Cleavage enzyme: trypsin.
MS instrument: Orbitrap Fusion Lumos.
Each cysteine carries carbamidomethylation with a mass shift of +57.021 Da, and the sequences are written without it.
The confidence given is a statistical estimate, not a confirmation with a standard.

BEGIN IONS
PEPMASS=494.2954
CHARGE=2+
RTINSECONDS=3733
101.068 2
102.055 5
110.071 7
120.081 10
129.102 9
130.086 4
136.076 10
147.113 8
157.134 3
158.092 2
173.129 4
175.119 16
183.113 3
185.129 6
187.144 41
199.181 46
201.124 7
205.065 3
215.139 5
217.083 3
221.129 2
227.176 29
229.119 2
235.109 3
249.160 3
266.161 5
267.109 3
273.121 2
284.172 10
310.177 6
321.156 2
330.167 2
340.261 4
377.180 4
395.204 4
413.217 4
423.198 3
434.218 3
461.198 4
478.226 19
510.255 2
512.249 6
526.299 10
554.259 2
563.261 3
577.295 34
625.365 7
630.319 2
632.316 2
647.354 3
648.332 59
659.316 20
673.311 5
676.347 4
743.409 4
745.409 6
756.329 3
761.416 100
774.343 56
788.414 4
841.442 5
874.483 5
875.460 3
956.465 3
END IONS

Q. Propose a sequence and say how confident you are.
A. LIIAVTSDR
Estimated confidence: confident

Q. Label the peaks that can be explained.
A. 157.134 (int(IA-CO)), 158.092 (y1-NH3), 173.129 (int(VT-CO)), 175.119 (y1), 183.113 (int(VT-H2O)), 185.129 (int(IA)), 199.181 (a2), 201.124 (int(VT)), 227.176 (b2), 273.121 (y2-NH3), 340.261 (b3), 377.180 (y3), 461.198 (y4-NH3), 478.226 (y4), 577.295 (y5), 630.319 (y6-H2O), 648.332 (y6), 743.409 (y7-H2O), 761.416 (y7)
Probable co-eluting peptide: M[+15.9949]GATFDSEVLEHK, charge 3, m/z 493.90; its peaks: 147.113 (y1), 205.065 (b2), 284.172 (y2), 413.217 (y3), 526.299 (y4), 625.365 (y5), 841.442 (y7), 956.465 (y8)